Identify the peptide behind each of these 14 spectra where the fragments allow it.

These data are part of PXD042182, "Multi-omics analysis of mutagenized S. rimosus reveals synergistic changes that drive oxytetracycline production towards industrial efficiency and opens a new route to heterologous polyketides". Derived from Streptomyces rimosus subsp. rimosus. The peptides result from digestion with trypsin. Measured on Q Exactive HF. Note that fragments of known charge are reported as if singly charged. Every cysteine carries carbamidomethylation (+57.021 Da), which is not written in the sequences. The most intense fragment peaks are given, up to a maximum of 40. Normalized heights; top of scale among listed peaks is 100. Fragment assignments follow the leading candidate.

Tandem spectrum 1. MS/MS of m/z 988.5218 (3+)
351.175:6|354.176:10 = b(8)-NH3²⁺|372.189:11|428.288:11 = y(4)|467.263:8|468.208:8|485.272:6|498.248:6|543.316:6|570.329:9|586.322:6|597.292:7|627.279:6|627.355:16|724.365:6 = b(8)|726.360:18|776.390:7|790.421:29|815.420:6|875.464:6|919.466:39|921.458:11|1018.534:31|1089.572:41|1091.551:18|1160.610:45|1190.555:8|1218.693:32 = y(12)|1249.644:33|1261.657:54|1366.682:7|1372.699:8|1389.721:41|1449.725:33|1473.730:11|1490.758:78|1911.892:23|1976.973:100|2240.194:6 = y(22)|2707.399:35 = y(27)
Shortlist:
- AGKPPASDPIQDAPEVTAPEHSAVGLPAIK (toss-up)

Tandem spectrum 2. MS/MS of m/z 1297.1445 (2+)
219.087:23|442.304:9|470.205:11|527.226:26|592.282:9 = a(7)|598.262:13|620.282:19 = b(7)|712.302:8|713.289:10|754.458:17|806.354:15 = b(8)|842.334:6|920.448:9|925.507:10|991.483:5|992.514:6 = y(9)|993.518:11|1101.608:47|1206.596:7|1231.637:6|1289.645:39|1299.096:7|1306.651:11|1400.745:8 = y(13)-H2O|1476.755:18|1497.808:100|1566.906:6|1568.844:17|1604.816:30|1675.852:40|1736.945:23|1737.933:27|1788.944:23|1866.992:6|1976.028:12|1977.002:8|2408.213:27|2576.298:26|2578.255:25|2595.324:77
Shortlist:
- DAPAAGHWLAGAGITPDLTLCSTAAR (toss-up)

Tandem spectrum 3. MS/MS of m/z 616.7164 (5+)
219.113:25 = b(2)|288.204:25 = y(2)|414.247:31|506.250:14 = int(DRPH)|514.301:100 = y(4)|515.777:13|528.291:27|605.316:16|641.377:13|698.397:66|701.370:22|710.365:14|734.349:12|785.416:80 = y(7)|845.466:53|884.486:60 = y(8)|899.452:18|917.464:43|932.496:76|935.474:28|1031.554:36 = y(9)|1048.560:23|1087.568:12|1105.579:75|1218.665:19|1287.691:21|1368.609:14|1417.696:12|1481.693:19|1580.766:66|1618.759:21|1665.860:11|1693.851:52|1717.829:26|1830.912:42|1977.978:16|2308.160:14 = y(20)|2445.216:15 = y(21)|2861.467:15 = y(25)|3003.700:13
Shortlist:
- AFLVGFHSADRPHEAYIHFVGVDPELR (very likely)

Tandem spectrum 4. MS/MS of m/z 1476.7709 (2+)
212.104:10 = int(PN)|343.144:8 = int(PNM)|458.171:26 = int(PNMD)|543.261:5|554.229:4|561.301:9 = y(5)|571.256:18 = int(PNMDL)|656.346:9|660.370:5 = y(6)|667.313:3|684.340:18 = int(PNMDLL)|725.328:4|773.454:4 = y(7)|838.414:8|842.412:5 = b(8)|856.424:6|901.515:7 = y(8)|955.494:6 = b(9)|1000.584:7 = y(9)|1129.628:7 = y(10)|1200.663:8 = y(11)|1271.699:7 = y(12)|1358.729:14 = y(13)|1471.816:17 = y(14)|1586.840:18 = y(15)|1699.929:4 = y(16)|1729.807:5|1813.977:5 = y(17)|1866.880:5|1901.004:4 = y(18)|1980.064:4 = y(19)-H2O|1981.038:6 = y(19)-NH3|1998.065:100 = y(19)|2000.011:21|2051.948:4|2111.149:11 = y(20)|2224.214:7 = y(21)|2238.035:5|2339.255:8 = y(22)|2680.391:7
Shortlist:
- TAVPNMDLLPSNIDLSAAEVQLVSEVAR (near certain)

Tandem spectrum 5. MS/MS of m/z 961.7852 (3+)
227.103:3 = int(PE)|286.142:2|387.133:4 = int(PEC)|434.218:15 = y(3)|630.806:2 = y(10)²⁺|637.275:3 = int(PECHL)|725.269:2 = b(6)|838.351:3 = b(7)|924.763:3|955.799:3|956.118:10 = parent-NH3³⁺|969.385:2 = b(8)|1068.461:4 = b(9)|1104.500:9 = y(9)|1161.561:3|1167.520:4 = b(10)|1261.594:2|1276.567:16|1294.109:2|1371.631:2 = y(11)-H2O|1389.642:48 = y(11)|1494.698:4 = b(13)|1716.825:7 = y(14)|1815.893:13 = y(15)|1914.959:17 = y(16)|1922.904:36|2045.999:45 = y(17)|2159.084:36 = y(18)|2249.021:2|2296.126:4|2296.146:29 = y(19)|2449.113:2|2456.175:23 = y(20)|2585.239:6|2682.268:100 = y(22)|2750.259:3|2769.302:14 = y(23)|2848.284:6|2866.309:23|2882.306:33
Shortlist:
- NSPECHLMVVLVDERPEEVTDMQR (near certain)

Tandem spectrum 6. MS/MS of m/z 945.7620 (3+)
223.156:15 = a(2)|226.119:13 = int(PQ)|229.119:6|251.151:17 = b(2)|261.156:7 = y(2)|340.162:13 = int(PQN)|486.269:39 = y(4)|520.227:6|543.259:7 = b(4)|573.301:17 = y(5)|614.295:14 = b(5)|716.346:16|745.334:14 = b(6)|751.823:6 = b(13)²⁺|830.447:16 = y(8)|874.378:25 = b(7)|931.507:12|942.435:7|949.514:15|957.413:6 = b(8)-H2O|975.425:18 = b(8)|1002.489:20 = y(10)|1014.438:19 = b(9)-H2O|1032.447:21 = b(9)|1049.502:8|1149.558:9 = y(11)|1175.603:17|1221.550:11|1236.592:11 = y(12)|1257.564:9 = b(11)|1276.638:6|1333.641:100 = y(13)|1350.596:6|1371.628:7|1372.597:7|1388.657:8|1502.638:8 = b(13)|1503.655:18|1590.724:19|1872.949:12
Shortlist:
- HIYEAMETGPQNMPSFGDGSLSPQNK (near certain)

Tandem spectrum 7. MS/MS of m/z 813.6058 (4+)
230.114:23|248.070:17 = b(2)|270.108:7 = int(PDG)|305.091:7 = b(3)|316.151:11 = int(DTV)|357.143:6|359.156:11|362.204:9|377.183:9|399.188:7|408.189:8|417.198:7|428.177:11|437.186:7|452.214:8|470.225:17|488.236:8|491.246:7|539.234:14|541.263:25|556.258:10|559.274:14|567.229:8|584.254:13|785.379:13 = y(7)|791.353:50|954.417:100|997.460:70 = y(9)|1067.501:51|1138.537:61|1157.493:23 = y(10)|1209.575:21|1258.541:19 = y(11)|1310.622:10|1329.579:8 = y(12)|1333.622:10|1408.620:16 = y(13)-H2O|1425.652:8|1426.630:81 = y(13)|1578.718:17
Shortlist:
- SCGSTFELNRPMAESSAPATCPDGHEDTVK (very likely)

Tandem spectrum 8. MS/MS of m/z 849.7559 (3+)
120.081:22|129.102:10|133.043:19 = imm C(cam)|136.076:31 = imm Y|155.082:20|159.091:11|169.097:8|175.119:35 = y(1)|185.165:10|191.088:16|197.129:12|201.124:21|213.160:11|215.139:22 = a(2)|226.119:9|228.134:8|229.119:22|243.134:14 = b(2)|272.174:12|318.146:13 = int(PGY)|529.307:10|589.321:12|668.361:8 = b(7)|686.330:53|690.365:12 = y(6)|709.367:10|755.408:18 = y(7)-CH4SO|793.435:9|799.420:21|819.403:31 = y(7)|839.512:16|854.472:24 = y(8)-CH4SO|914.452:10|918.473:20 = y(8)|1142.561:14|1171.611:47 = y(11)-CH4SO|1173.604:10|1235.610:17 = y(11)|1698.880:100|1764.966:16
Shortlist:
- ELAPTGVTVNAVCPGYVETPM(ox)AVR (very likely)

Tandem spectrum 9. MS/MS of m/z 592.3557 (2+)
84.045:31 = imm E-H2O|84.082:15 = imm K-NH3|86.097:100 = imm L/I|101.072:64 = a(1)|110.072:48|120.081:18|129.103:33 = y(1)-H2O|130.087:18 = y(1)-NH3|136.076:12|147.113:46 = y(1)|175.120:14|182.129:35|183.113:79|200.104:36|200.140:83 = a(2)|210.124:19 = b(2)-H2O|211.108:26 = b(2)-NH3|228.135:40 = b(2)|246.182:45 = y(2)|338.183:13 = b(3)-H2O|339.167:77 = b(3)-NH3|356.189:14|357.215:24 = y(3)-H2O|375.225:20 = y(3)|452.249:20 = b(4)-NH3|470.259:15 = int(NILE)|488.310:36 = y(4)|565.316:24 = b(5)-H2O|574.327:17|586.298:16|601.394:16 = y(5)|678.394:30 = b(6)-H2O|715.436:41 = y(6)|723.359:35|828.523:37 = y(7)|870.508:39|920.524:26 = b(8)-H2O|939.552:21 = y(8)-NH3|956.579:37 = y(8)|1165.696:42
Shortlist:
- QVQLNILEVK (near certain)

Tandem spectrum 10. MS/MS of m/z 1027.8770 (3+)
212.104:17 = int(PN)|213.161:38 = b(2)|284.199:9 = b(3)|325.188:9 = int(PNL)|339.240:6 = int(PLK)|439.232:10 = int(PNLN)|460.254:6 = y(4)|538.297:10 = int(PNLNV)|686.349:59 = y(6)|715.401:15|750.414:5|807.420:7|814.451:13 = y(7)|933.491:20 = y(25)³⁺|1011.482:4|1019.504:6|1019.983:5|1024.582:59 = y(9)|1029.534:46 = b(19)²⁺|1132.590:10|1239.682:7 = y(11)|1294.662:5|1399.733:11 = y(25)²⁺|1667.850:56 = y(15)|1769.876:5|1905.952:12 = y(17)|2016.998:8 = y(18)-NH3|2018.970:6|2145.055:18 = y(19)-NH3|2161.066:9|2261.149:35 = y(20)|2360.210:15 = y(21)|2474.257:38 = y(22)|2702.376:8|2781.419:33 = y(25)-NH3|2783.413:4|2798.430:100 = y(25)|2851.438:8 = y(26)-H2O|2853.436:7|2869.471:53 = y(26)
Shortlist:
- LVAPNLNVVQQHTPEAMSQPLKPENAQK (very likely)

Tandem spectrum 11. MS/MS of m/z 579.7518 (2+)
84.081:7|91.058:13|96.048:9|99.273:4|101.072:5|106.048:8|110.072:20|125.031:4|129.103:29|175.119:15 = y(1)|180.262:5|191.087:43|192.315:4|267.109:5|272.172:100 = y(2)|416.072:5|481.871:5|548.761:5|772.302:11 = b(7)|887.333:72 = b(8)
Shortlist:
- CGGERPDDPR (very likely)

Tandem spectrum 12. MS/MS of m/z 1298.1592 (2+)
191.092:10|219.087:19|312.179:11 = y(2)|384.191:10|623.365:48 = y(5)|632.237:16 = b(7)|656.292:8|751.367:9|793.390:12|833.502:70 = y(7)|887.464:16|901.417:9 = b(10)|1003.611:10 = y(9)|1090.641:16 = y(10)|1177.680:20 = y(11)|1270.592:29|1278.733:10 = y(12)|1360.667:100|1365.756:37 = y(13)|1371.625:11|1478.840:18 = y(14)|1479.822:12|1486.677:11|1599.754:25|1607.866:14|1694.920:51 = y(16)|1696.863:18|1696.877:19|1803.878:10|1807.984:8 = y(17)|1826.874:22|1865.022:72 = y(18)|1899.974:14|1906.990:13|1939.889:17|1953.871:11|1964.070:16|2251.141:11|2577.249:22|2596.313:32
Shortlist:
- MADAGGEVGLSELSTSSGLPLPTIHR (near certain)

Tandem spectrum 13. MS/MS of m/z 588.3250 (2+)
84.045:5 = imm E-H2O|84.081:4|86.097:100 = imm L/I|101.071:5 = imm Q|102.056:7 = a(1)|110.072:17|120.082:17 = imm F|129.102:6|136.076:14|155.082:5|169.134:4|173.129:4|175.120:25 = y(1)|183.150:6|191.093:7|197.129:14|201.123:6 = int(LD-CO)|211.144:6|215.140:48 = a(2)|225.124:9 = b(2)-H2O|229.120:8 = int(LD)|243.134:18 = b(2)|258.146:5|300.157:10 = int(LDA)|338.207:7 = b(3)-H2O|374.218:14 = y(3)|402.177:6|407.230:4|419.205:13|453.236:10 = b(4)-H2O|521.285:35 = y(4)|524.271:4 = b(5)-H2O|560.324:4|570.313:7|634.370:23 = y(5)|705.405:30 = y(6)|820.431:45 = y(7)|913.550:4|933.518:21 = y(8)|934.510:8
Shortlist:
- ELLDALFAQR (near certain)

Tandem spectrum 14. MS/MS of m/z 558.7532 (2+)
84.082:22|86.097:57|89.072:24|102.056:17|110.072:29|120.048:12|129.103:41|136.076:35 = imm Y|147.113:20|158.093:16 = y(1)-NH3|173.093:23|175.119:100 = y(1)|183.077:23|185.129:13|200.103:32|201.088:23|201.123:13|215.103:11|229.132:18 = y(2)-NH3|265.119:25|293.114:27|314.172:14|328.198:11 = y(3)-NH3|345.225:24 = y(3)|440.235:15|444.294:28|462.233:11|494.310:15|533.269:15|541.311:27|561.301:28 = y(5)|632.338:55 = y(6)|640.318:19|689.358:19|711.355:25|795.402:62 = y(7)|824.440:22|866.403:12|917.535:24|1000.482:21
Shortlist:
- SSM(ox)YATDVAR (near certain)